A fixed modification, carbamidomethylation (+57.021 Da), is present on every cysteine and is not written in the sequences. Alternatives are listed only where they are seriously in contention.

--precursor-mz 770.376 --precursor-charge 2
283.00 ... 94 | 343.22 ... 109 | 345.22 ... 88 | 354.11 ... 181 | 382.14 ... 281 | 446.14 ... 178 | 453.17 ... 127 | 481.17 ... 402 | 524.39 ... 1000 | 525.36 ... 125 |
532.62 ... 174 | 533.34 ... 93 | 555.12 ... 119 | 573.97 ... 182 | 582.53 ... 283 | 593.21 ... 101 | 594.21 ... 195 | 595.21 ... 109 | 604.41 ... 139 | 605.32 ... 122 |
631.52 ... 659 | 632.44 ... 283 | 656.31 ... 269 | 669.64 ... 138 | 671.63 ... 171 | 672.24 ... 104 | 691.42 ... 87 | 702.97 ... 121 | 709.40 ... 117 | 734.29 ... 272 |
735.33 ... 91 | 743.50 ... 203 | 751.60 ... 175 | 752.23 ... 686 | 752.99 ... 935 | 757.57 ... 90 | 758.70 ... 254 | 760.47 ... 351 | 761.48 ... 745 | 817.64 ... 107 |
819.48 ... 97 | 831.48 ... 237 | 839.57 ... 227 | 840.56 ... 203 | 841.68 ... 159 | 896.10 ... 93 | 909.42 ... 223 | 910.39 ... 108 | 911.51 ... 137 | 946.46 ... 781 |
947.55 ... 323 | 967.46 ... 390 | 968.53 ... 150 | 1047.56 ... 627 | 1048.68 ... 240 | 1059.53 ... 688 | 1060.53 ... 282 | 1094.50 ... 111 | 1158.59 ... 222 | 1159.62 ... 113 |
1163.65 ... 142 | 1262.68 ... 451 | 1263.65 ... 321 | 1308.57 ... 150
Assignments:
  345.22 y3 +LGR
  446.14 y4 +T
  631.52 y6 +GQ
  760.47 y7 +E
  831.48 y8 +A
  946.46 y9 +D
  1059.53 y10 +I
  1158.59 y11 +V
  382.14 b2 +W[+31.9898]Y
  481.17 b3 +V
  594.21 b4 +I
  709.40 b5 +D
  909.42 b7 +AE
  1094.50 b9 +GQ
  1308.57 b11 +TL
  354.11 a2
  453.17 a3
  761.48 precursor-H2O++
  632.44 y6 13C
  910.39 b7 13C
  947.55 y9 13C
  1060.53 y10 13C
  1159.62 y11 13C
Likeliest peptide: W[+31.9898]YVIDAEGQTLGR
Probability correct: 90%
Chemical formula: C68H102N18O23
Theoretical neutral mass: 1538.7365 Da
Intensity explained: 42%
From protein: Uncharacterized protein (CHLRE_06g264350v5, A8HWZ6)
Organism: Chlamydomonas reinhardtii
Observed mass: 1538.737 Da
Order not fixed by the main ion series: W1-Y2, G8-Q9, G12-R13

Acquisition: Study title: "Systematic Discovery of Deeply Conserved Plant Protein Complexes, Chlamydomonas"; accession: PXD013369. The sample material stems from Chlamydomonas reinhardtii. Conditions of this sample: run type: fraction series; strain: UTEX 2337 (cell wall-less); material: whole cells; extract: nuclear extract (CelLytic PN kit); method: size exclusion fractionation (BioSep-SEC-s4000), Orbitrap Fusion; fraction: 14. The proteins were cleaved with trypsin. Fragment m/z values are accurate only to about 0.5.